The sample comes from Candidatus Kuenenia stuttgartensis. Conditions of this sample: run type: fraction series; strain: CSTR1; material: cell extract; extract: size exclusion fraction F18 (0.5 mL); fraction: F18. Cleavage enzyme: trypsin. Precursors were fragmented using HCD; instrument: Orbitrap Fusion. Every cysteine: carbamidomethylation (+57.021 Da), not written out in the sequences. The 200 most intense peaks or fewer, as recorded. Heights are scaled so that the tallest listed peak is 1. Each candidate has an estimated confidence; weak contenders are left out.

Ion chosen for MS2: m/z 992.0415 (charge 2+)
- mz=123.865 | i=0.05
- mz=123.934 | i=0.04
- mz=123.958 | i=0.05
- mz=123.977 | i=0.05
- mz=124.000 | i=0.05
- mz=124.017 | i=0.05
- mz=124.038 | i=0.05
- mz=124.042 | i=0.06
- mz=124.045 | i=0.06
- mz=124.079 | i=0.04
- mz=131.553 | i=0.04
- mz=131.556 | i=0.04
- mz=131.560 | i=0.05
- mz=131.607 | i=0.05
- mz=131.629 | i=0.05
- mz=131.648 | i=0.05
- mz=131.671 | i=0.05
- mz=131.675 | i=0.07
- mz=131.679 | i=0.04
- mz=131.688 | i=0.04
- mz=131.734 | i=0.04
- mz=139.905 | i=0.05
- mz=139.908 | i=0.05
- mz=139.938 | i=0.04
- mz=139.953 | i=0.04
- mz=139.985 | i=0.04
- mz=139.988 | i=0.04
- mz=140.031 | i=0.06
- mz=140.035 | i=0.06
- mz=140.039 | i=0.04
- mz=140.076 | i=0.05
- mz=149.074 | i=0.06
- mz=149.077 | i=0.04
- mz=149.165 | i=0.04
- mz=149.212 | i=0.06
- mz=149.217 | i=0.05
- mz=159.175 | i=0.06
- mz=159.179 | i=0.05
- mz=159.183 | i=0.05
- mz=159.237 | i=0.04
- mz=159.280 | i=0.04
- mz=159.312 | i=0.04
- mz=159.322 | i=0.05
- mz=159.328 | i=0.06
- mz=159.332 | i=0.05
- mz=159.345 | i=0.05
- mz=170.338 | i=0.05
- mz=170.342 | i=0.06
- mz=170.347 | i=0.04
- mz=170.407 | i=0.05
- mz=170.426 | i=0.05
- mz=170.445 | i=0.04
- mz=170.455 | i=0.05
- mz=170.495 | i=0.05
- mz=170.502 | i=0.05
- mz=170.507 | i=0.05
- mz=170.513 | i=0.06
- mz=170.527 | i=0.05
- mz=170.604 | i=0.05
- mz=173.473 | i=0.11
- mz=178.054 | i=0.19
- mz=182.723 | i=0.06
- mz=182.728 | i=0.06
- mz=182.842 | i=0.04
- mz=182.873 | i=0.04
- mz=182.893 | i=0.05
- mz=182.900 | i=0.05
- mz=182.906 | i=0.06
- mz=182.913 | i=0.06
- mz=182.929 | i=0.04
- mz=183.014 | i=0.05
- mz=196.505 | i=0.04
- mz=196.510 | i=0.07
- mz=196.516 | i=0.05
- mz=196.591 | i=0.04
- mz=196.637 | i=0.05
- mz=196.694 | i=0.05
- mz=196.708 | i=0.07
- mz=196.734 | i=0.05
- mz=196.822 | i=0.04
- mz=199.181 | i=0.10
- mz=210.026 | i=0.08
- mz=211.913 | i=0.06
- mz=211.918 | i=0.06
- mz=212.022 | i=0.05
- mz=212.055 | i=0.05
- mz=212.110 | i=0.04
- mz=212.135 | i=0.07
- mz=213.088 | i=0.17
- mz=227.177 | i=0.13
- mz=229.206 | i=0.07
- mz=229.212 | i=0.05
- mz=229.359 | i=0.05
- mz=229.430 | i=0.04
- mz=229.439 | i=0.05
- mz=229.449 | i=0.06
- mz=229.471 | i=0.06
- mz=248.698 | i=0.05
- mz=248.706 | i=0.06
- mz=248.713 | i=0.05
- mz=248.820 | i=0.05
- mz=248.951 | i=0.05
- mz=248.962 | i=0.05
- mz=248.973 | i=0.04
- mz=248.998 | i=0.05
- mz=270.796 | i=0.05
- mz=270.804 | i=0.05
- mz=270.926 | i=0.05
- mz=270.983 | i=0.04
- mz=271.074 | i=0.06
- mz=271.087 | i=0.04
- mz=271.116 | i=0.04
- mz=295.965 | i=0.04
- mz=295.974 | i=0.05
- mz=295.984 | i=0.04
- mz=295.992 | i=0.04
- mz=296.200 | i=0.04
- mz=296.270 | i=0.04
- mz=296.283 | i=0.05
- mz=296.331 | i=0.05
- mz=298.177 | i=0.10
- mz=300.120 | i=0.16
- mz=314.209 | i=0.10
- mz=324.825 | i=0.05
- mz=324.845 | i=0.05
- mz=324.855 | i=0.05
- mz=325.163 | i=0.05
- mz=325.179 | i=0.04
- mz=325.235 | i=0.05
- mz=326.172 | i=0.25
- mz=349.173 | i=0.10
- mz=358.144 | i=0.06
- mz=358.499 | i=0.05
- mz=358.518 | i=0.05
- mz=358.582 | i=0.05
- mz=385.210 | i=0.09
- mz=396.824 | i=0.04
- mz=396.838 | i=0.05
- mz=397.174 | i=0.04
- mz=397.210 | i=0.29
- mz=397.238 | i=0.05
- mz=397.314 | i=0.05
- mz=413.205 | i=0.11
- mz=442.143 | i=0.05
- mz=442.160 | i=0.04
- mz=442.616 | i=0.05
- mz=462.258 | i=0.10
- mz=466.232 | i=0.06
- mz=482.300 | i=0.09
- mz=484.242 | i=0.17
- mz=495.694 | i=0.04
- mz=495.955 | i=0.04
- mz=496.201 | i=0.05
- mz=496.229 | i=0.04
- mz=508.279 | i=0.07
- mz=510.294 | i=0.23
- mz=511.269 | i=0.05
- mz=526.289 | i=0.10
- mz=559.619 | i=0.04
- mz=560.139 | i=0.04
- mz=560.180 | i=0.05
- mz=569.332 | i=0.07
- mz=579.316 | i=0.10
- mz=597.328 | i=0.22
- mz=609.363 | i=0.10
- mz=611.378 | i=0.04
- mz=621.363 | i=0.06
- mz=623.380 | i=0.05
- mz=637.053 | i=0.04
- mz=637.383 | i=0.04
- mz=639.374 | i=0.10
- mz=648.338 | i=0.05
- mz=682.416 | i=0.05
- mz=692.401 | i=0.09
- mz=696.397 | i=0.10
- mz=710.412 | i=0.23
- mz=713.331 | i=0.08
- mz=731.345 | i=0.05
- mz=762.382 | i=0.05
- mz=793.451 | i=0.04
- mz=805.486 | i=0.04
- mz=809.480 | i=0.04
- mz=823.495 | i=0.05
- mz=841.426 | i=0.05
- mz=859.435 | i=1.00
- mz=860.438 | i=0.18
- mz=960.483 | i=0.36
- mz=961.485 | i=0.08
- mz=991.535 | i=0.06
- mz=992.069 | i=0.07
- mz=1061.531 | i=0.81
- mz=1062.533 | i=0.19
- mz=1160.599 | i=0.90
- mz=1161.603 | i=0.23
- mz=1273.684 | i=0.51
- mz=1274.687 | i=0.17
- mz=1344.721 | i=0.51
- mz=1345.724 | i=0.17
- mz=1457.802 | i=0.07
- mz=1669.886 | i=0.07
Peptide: LLSPDIAIVTTPGGWISDK - 99%
Mods: none
Molecular formula: C91H147N21O28
Backbone bonds with an ion: 13 of 18
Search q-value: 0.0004
Protein match: LL-diaminopimelate aminotransferase (dapC, Q1Q3U7)
Location: 339-357
Species: Kuenenia stuttgartiensis
What each peak is: 199.181 is a2; 213.088 is int PD; 227.177 is b2; 296.200 is b3-H2O; 298.177 is int LSP; 300.120 is int SPD; 314.209 is b3; 326.172 is int PDI; 349.173 is y3; 397.210 is int PDIA; 413.205 is int LSPD; 462.258 is y4; 508.279 is b5-H2O; 510.294 is int PDIAI; 511.269 is int PGGWI; 526.289 is b5; 609.363 is int PDIAIV; 611.378 is a6; 621.363 is b6-H2O; 639.374 is b6; 648.338 is y5; 682.416 is a7; 692.401 is b7-H2O; 710.412 is b7; 762.382 is y7; 805.486 is b8-H2O; 823.495 is b8; 841.426 is y8-H2O; 859.435 is y8; 860.438 is y8 iso1; 960.483 is y9; 961.485 is y9 iso1; 1061.531 is y10; 1062.533 is y10 iso1; 1160.599 is y11; 1161.603 is y11 iso1; 1273.684 is y12; 1274.687 is y12 iso1; 1344.721 is y13; 1345.724 is y13 iso1; 1457.802 is y14; 1669.886 is y16